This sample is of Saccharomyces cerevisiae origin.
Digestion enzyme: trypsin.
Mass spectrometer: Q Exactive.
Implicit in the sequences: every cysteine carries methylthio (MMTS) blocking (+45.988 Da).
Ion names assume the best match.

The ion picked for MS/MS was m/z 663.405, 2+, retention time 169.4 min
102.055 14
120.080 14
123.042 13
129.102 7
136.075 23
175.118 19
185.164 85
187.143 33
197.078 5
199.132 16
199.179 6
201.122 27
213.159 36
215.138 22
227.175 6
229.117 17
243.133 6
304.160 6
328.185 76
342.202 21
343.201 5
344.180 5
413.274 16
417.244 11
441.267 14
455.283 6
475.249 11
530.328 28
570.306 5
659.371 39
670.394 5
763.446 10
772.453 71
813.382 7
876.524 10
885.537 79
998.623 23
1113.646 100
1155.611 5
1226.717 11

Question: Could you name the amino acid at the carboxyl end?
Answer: R, arginine.

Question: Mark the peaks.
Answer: immonium E (102.06), y(1) (175.12), a(2) (185.16), int. IL-28 (199.18), int. LD-28 (201.12), b(2) (213.16), int. LE-28 (215.14), int. IL (227.18), int. LD (229.12), int. LE (243.13), y(2) (304.16), b(3) (328.19), int. LDI (342.20), a(4) (413.27), y(3) (417.24), b(4) (441.27), int. LDIL (455.28), y(4) (530.33), y(5) (659.37), y(6) (772.45), y(7) (885.54), y(8) (998.62), y(9) (1113.65)

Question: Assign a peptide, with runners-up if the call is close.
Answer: VLDILLELLER - very high, 99%

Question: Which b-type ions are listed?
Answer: b2, b3 and b4.

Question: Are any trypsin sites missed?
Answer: Zero.